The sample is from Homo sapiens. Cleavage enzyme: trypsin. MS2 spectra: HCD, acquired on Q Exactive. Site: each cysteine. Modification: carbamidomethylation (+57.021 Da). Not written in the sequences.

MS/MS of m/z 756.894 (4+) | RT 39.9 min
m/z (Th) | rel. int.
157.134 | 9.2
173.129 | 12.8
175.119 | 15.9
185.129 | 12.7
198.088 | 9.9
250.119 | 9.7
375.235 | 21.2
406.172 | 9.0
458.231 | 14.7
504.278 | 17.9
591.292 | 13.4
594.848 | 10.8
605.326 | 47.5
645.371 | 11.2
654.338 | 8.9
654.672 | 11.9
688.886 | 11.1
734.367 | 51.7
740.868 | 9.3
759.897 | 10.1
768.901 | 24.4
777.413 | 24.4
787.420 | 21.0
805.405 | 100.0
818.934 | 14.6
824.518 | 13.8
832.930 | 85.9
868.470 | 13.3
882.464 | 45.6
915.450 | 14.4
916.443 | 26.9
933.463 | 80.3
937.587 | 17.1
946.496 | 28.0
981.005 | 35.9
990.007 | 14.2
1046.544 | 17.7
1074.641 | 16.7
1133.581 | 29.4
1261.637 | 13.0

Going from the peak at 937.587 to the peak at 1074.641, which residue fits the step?
Observed 137.054, residue mass 137.059, matched to histidine (H).

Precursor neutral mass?
That works out to 3023.547 Da: (m/z − 1.00728) × 4.

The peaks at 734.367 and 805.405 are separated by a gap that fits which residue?
Gap 71.038: alanine (A), residue mass 71.037.

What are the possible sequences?
LAAALRVELHNTSCQVQSLQAETESLR
Confidence: 99%

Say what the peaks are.
805.405 is y7, 832.930 is b15^2, 933.463 is y8, 734.367 is y6, 605.326 is y5, 882.464 is b16^2, 981.005 is b18-18^2, 1133.581 is y10, 946.496 is b17^2, 916.443 is y8-17, 768.901 is b14^2, 375.235 is y3, 504.278 is y4, 1046.544 is y9, 937.587 is b9, 1074.641 is b10, 175.119 is y1, 458.231 is y8-18^2, 915.450 is y8-18, 990.007 is b18^2, 1261.637 is y11, 185.129 is b2, 645.371 is b12^2, 688.886 is b13^2, 594.848 is b11^2, 759.897 is b14-18^2, 157.134 is a2